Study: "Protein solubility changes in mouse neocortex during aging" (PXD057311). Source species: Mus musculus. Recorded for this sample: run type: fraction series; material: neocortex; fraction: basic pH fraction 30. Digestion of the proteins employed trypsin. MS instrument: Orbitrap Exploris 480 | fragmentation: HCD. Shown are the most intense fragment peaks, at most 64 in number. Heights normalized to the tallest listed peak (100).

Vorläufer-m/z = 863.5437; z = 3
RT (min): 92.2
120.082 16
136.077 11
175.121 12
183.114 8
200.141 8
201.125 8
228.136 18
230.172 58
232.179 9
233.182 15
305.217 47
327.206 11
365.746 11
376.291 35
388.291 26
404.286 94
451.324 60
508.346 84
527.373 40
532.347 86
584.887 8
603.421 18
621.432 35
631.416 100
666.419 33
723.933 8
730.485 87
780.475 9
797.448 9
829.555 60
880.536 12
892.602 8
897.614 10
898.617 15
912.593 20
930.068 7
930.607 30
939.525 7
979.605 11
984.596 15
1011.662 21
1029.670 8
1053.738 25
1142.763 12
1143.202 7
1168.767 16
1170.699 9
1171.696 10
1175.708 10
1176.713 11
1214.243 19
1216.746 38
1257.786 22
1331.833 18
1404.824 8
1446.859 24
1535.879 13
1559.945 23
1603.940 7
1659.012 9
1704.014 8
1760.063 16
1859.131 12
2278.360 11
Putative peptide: [+304.2071]-VQVVVTVLDYDK[+304.2071]IGK[+304.2071] - medium, 65%; alternatively [+304.2071]-VQVVVTVLDYDK[+304.2071]LGK[+304.2071] - very low, 35%
Observed mass: 2587.609 Da
Fragment annotation for the first candidate: y1 at 451.32, y2 at 508.35, y3 at 621.43, y4 at 1053.74, y4++ at 527.37, y5 at 1168.77, y5++ at 584.89, y6 at 1331.83, y6++ at 666.42, y7 at 1446.86, y7++ at 723.93, y8 at 1559.95, y8++ at 780.48, y9 at 1659.01, y10 at 1760.06, y10++ at 880.54, y11 at 1859.13, y11++ at 930.07, y12++ at 979.61, b1 at 404.29, b2 at 532.35, b3 at 631.42, b4 at 730.49, b5 at 829.56, b6 at 930.61, b7 at 1029.67, b8 at 1142.76, b9 at 1257.79, b11 at 1535.88, b12++ at 984.60, b6-H2O at 912.59, b7-H2O at 1011.66, a1 at 376.29, a3 at 603.42, int. VT-H2O at 183.11, int. QV-CO at 200.14, int. VT at 201.13, int. QV at 228.14, int. QVV at 327.21, immonium Y at 136.08, tag ion at 305.22